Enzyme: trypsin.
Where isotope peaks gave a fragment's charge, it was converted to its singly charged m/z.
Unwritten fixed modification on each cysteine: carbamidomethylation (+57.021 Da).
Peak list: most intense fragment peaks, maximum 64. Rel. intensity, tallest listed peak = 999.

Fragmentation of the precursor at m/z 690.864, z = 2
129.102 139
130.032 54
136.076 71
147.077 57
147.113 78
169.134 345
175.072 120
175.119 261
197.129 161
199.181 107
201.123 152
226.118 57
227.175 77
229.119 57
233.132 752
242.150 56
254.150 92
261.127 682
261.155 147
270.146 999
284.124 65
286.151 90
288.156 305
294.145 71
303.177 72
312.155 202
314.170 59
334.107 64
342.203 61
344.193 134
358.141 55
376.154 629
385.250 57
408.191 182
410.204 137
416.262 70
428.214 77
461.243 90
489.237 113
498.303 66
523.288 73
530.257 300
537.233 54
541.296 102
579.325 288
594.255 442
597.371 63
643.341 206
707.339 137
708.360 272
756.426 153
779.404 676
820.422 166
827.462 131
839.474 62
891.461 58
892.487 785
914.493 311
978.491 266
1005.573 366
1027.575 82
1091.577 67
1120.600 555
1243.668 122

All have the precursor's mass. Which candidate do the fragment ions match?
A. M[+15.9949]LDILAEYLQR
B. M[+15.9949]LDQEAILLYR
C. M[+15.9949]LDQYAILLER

Selected: A, M[+15.9949]LDILAEYLQR. Matching the b and y ions to the spectrum gives 11 for A, 5 for B and 5 for C.

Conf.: confident
Assigned peaks:
y1: 175.12
y2: 303.18
y3: 416.26
y4: 579.33
y6: 779.40
y7: 892.49
y8: 1005.57
y9: 1120.60
b2: 261.13
b3: 376.15
b4: 489.24
y2-NH3: 286.15
b2-CH4SO: 197.13
b3-CH4SO: 312.16
b3-H2O: 358.14
a2: 233.13
a4: 461.24
IL-CO internal: 199.18
LD-CO internal: 201.12
IL internal: 227.18
LD internal: 229.12
LQ internal: 242.15
LAE internal: 314.17
LDI internal: 342.20
imm. Y: 136.08